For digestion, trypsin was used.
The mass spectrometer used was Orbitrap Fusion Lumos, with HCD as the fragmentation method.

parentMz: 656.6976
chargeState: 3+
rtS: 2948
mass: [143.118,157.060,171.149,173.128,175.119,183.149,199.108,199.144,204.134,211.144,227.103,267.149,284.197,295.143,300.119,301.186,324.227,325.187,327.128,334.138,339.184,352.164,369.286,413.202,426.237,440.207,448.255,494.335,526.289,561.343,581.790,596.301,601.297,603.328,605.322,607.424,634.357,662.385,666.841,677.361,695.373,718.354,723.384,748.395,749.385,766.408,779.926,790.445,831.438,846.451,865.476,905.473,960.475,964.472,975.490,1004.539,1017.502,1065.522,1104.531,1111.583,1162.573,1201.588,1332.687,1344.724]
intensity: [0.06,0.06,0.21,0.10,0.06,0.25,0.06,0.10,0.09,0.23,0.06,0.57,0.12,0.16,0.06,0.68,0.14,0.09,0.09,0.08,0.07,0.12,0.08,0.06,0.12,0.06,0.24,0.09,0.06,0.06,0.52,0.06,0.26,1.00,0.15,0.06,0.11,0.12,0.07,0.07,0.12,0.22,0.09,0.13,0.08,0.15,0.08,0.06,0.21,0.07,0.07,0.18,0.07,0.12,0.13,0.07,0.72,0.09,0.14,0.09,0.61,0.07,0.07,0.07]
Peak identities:
* 301.186 = y3
* 448.255 = y4
* 171.149 = a2
* 905.473 = y8
* 662.385 = y6
* 199.144 = b2
* 204.134 = y2
* 723.384 = y14^2+
* 1344.724 = y13
* 1004.539 = y9
* 790.445 = y7
* 561.343 = y5
Peptide matches:
  VVPINTPTAAVDQTLFPGK	0.99
Mods: none
Molecular formula: C90H146N22O27
Theoretical neutral mass: 1967.0728 Da
Matched intensity: 19%
Backbone bonds with an ion: 11 of 18
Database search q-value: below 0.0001
Observed mass: 1967.071 Da
Probable co-eluting peptide: FFGEIDPSLMR (2+, m/z 656.33): y1 175.119, b2 295.143, b3 352.164, y5 603.328, y6 718.354, y7 831.438, y8 960.475, y9 1017.502